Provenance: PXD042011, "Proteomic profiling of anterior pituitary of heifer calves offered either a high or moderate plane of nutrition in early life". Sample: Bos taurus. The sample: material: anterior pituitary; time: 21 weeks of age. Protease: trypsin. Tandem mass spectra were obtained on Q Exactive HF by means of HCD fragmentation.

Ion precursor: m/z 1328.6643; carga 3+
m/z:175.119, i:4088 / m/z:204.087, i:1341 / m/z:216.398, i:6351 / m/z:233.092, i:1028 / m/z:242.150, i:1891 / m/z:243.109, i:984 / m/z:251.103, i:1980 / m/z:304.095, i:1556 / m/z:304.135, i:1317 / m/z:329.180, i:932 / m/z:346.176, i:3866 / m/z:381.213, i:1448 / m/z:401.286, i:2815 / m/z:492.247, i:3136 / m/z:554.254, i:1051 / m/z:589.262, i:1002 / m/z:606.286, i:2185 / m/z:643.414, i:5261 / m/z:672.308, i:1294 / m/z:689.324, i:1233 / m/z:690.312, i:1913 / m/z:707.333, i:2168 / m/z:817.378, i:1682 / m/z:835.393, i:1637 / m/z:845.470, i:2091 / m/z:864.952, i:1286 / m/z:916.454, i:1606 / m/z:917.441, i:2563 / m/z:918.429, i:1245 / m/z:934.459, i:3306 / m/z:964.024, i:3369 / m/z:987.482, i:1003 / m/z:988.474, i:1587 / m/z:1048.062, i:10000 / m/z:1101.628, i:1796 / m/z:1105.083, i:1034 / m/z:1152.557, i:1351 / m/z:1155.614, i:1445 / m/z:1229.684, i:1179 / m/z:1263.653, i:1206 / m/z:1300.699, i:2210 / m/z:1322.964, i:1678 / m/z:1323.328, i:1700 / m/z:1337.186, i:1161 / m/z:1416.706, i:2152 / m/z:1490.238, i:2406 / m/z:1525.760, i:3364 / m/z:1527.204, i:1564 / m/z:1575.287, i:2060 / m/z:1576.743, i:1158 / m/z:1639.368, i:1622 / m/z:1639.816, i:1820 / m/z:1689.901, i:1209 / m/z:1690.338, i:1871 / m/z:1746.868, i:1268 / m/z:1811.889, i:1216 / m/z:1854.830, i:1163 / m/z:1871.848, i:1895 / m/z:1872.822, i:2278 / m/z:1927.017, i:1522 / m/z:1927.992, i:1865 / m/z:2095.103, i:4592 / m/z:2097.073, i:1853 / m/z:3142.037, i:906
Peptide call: YSIQNTQVAFC(+57.02)FSETIPAPTGKNEAQQKSDLELLR
Match confidence: 99%
Modified residues: carbamidomethylation on C11
Elemental formula: C174H275N47O58S
Calculated mass: 3982.9735 Da
Precursor mass error: -0.6 ppm
Share of listed intensity explained: 71%
Stretches of unproven order: Y1-S2, I3-Q4, C11-I16, P17-A18, P19-T20, G21-E24, Q27-K28, S29-D30, L31-E32
Explained peaks:
y1	175.119
b2-H2O	233.092
IQ internal	242.150
QN internal	243.109
b2	251.103
SIQ internal	329.180
b3-H2O	346.176
y3	401.286
b4	492.247
b5-NH3	589.262
b5	606.286
y5	643.414
b6-H2O	689.324
b6-NH3	690.312
b6	707.333
b7-H2O	817.378
b7	835.393
y7	845.470
y15 2+	864.952
b8-H2O	916.454
b8-NH3	917.441
b8	934.459
y17 2+	964.024
b9-H2O	987.482
b9-NH3	988.474
y19 2+	1048.062
y9	1101.628
b10	1152.557
y10	1229.684
y11	1300.699
precursor-NH3 3+	1322.964
y25 2+	1416.706
y26 2+	1490.238
y27 2+	1525.760
y28 2+	1575.287
y31 2+	1746.868
b16-H2O	1871.848
b16-NH3	1872.822
y17	1927.017
y19	2095.103